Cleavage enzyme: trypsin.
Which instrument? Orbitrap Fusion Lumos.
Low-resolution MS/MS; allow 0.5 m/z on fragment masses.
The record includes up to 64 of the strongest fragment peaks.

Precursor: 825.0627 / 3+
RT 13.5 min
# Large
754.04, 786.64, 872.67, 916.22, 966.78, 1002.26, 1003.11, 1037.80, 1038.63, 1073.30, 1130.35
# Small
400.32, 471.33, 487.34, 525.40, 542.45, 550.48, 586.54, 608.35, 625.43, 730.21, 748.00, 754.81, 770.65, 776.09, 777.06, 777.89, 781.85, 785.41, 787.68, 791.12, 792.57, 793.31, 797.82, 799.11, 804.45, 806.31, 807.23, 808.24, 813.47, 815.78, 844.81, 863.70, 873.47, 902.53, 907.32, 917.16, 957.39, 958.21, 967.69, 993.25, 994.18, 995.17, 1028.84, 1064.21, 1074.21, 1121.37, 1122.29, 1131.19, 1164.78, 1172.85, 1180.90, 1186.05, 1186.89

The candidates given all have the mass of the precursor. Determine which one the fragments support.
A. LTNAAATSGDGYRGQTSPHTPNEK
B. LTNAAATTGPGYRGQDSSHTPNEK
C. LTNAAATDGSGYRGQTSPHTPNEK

Answer: A, LTNAAATSGDGYRGQTSPHTPNEK.

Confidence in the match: 99%
Peak assignments: 487.34 is y4; 786.64 is y14²⁺; 872.67 is y16²⁺; 916.22 is y17²⁺; 966.78 is y18²⁺; 1002.26 is y19²⁺; 1037.80 is y20²⁺; 1073.30 is y21²⁺; 1130.35 is y22²⁺; 754.04 is y22³⁺; 400.32 is b4; 471.33 is b5; 542.45 is b6; 902.53 is b10; 994.18 is b20²⁺; 804.45 is y7-H2O